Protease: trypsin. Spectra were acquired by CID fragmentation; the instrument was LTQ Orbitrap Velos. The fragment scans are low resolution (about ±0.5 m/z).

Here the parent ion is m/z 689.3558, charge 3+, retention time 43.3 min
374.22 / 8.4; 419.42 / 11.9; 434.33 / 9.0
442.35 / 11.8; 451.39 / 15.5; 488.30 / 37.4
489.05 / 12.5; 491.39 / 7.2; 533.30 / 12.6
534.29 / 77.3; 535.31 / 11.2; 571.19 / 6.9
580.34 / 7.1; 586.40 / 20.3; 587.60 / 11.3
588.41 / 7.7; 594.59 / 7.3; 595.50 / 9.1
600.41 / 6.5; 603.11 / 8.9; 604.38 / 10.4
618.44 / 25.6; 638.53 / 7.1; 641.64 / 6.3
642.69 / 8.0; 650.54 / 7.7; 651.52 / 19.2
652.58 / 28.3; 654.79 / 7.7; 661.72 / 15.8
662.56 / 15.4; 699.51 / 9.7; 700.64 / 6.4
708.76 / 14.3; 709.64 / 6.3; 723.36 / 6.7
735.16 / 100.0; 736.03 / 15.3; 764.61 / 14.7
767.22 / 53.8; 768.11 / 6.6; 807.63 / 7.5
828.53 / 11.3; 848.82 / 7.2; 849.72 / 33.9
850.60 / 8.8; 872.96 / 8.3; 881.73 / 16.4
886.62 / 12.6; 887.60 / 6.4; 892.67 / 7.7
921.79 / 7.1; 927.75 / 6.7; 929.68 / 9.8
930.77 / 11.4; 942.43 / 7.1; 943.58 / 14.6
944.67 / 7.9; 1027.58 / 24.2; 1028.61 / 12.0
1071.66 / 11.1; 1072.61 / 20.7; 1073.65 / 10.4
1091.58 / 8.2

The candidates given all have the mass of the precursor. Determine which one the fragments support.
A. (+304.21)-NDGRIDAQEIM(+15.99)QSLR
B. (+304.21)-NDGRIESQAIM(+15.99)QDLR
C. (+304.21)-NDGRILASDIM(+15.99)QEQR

Option A.

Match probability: 0.95
Fragment assignments:
374.22,b4(2+)
419.42,b1
488.30,b6(2+)
534.29,b2
535.31,b2+i
652.58,b9(2+)
708.76,b10(2+)
767.22,y13(2+)
1091.58,y9